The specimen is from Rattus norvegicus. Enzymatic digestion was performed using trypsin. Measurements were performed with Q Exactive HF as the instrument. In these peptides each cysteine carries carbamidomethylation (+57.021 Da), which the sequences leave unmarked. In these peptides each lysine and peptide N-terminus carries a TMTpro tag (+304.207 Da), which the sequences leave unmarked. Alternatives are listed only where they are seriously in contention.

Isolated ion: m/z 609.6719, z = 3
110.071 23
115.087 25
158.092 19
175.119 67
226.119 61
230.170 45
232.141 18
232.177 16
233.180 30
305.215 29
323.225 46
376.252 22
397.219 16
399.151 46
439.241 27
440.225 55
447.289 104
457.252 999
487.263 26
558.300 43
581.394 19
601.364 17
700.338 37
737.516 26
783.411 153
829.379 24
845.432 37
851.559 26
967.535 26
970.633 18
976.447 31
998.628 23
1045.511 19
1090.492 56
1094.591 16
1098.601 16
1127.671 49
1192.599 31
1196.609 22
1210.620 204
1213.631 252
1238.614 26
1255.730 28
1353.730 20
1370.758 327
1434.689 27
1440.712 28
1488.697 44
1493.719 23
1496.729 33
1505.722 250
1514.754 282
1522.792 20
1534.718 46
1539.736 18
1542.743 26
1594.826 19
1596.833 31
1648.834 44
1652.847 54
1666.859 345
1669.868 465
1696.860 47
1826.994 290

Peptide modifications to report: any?
The answer is no.

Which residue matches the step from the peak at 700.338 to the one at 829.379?
Gap: 129.041 | Match: glutamate (E) | Residue mass: 129.043

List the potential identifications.
#1 KNFEQDPQGR | confident

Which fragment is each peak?
m/z 457.252: y4
m/z 1370.758: b6
m/z 1826.994: precursor
m/z 175.119: y1
m/z 1090.492: y9
m/z 440.225: y4-NH3
m/z 1127.671: b4
m/z 700.338: y6
m/z 976.447: y8
m/z 305.215: whole tag
m/z 1255.730: b5
m/z 439.241: y4-H2O
m/z 851.559: b2
m/z 737.516: b1
m/z 829.379: y7
m/z 998.628: b3
m/z 1353.730: b6-NH3
m/z 158.092: y1-NH3
m/z 232.141: y2
m/z 970.633: a3